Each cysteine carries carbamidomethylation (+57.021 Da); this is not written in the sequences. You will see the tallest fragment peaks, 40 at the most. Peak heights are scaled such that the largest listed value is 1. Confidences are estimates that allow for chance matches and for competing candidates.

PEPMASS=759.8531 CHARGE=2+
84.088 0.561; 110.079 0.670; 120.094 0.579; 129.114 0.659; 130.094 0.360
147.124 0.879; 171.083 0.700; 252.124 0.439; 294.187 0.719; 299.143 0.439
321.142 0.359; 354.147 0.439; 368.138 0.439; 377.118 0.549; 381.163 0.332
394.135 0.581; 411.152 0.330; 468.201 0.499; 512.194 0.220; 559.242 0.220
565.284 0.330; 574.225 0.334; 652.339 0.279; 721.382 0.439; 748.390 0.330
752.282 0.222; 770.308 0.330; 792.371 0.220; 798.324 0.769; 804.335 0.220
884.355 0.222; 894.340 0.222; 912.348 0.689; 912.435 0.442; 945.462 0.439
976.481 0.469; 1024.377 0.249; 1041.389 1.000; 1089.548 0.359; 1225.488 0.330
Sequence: (-17.03)-QNQGYSHNEIAFK
Confidence: very strong, 98%
Modifications: cyclisation to pyroglutamate on the N-terminus
Elemental formula: C67H95N19O22
Mass error: +1.1 ppm
Bond coverage: 6 of 12
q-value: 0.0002
Source protein: Carboxy-S-adenosyl-L-methionine synthase (cmoA, O25150)
Measured neutral mass: 1517.692 Da
Order taken from the database: Q1-Q3, G4-Y5, S6-H7, I10-A11, F12-K13
Ion assignments:
294.187 y2
354.147 b3
394.135 b4-NH3
512.194 b9-H2O(2+)
574.225 b5
721.382 y6
798.324 b7
884.355 a8
894.340 b8-H2O
912.348 b8
945.462 y8
1024.377 b9-NH3
1041.389 b9

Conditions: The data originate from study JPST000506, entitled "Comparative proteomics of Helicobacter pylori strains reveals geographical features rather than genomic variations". The peptides come from proteins digested with trypsin.